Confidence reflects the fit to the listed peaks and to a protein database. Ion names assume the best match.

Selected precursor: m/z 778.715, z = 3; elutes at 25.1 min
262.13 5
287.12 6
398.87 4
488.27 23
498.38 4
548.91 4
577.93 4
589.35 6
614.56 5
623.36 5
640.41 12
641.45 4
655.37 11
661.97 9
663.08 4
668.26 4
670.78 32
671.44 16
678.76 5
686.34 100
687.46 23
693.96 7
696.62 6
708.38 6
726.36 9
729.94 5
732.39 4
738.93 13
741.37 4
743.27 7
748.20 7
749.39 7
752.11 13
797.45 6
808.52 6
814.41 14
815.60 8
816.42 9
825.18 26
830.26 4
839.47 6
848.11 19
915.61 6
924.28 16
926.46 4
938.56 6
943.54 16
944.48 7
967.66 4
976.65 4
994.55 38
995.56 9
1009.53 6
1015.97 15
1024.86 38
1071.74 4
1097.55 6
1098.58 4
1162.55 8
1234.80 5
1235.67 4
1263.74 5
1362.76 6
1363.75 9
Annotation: 262.13 y2 +SR | 488.27 y4 +PE | 589.35 y5 +T | 686.34 y6 +P | 814.41 y7 +Q | 943.54 y8 +E | 670.78 y12^2+ | 848.11 y16^2+ | 1024.86 y19^2+ +PQQ | 287.12 b2 +TK[Carbamidomethyl] | 640.41 b5 +PQQ | 808.52 b7 +PA | 994.55 b9 +GE | 1162.55 b11 +PA | 1263.74 b12 +T | 696.62 b13^2+ +Q | 825.18 b15^2+ +EQ | 924.28 b17^2+ +PT | 668.26 y6-H2O | 797.45 y7-NH3 | 926.46 y8-NH3 | 661.97 y12-H2O^2+ | 726.36 y13-H2O^2+ | 752.11 b14-H2O^2+ | 1363.75 a13 | 1015.97 y19-NH3^2+ or y19-H2O^2+ | 641.45 b5 13C | 687.46 y6 13C | 815.60 y7 13C | 944.48 y8 13C | 995.56 b9 13C
Candidate: TK[Carbamidomethyl]PQQPAGEPATQEQPTPESR
Certainty: uncertain
Competing matches: [Carbamidomethyl]-TKPQQPAGEPATQEQPTPESR, outside chance

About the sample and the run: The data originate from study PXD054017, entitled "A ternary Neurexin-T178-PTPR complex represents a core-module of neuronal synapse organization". Species in the dataset: Mus musculus and Rattus norvegicus. Conditions of this sample: material: brain membrane fraction; treatment: affinity purification with anti-RTN4R; method: Orbitrap Elite, CID top10. Cleaved with trypsin. The fragment scans are low resolution (about ±0.5 m/z).